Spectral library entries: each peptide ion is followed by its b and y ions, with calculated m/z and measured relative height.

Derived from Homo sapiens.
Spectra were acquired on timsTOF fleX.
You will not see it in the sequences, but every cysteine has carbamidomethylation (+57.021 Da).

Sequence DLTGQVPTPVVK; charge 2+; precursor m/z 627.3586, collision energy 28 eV
640.403(1.00) = y(6)
739.471(0.69) = y(7)
614.314(0.42) = b(6)
515.246(0.40) = b(5)
924.551(0.36) = y(9)
442.302(0.22) = y(4)
867.530(0.14) = y(8)
330.166(0.13) = b(3)
246.181(0.11) = y(2)
1025.599(0.11) = y(10)
229.118(0.08) = b(2)
387.187(0.08) = b(4)
543.350(0.07) = y(5)
1107.604(0.07) = b(11)
711.367(0.06) = b(7)
812.415(0.05) = b(8)
909.468(0.02) = b(9)
1008.536(0.02) = b(10)

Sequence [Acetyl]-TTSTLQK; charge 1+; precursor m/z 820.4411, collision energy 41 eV
546.277(1.00) = b(5)
489.303(0.68) = y(4)
388.255(0.63) = y(3)
677.383(0.51) = y(6)
576.335(0.09) = y(5)

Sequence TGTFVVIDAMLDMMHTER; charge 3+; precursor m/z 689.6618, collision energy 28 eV
718.413(1.00) = b(7)
904.431(0.96) = y(15)²⁺
407.193(0.95) = b(4)
830.896(0.95) = y(14)²⁺
781.362(0.89) = y(13)²⁺
954.954(0.64) = y(16)²⁺
304.162(0.63) = y(2)
904.477(0.56) = b(9)
731.828(0.55) = y(12)²⁺
617.773(0.55) = y(10)²⁺
1032.460(0.46) = y(8)
542.268(0.42) = y(4)
506.261(0.41) = b(5)
675.286(0.39) = y(11)²⁺
919.376(0.34) = y(7)
605.329(0.23) = b(6)

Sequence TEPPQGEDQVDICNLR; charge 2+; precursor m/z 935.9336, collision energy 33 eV
1132.542(1.00) = y(9)
675.361(0.79) = y(5)
1309.591(0.56) = b(12)
854.353(0.35) = b(8)
1543.717(0.16) = y(13)

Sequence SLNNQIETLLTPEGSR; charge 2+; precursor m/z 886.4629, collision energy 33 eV
545.268(1.00) = y(5)
759.400(0.99) = y(7)
646.315(0.75) = y(6)
448.215(0.47) = y(4)
799.394(0.47) = b(7)
1215.658(0.44) = y(11)
1102.574(0.37) = y(10)
429.209(0.35) = b(4)
973.531(0.33) = y(9)
1227.658(0.33) = b(11)
670.352(0.30) = b(6)
1013.526(0.28) = b(9)
1343.717(0.27) = y(12)
872.484(0.26) = y(8)
900.442(0.25) = b(8)
557.268(0.24) = b(5)
1126.610(0.20) = b(10)

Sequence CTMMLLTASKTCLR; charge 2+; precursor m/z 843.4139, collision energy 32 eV
936.493(1.00) = y(8)
750.335(0.67) = b(6)
637.251(0.61) = b(5)
922.419(0.60) = b(8)
835.445(0.52) = y(7)
764.408(0.46) = y(6)
1049.577(0.45) = y(9)
851.382(0.43) = b(7)

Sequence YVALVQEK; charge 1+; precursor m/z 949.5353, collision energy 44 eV
803.430(1.00) = b(7)
447.260(0.96) = b(4)
334.176(0.68) = b(3)
503.282(0.61) = y(4)
687.404(0.61) = y(6)
616.366(0.41) = y(5)
546.329(0.34) = b(5)
404.214(0.28) = y(3)

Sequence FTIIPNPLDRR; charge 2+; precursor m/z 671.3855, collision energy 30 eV
867.480(1.00) = y(7)
331.220(0.92) = y(2)
1011.551(0.77) = b(9)
446.247(0.50) = y(3)
475.292(0.50) = b(4)
1167.652(0.40) = b(10)

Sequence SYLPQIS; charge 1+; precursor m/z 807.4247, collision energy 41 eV
444.245(1.00) = y(4)
461.239(0.46) = b(4)
702.382(0.44) = b(6)
347.193(0.42) = y(3)
589.298(0.40) = b(5)
557.329(0.32) = y(5)

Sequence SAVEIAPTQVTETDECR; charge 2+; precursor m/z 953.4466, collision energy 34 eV
387.187(1.00) = b(4)
1335.584(0.99) = y(11)
571.309(0.92) = b(6)
500.271(0.83) = b(5)
897.468(0.80) = b(9)
1406.622(0.78) = y(12)
680.267(0.60) = y(5)
579.219(0.58) = y(4)
996.536(0.55) = b(10)
1226.626(0.46) = b(12)
809.309(0.30) = y(6)
1137.484(0.23) = y(9)
1009.425(0.22) = y(8)

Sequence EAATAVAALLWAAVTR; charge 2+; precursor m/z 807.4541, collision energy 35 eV
444.209(1.00) = b(5)
816.473(0.85) = y(7)
798.436(0.78) = b(9)
543.277(0.74) = b(6)
446.272(0.70) = y(4)
703.389(0.69) = y(6)
276.167(0.68) = y(2)
517.309(0.66) = y(5)
1241.736(0.58) = y(12)
375.235(0.57) = y(3)
1000.594(0.57) = y(9)
373.172(0.53) = b(4)
685.352(0.52) = b(8)
911.520(0.49) = b(10)
272.124(0.48) = b(3)
1071.631(0.47) = y(10)
929.557(0.46) = y(8)
1168.636(0.46) = b(12)
1170.699(0.40) = y(11)
1239.673(0.36) = b(13)
614.314(0.35) = b(7)
1439.789(0.20) = b(15)
1097.599(0.15) = b(11)

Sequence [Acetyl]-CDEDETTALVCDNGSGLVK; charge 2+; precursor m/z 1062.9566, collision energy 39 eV
789.410(1.00) = y(8)
1232.630(0.63) = y(12)
1161.593(0.61) = y(11)
562.145(0.58) = b(4)
503.319(0.52) = y(5)
560.340(0.51) = y(6)
691.188(0.50) = b(5)
1048.509(0.47) = y(10)
949.441(0.43) = y(9)
246.181(0.42) = y(2)
447.118(0.40) = b(3)
359.265(0.39) = y(3)
674.383(0.38) = y(7)
1333.678(0.36) = y(13)
1176.473(0.35) = b(10)
416.287(0.32) = y(4)
792.235(0.32) = b(6)
1077.404(0.29) = b(9)
893.283(0.24) = b(7)
1434.726(0.23) = y(14)
964.320(0.15) = b(8)
1563.768(0.15) = y(15)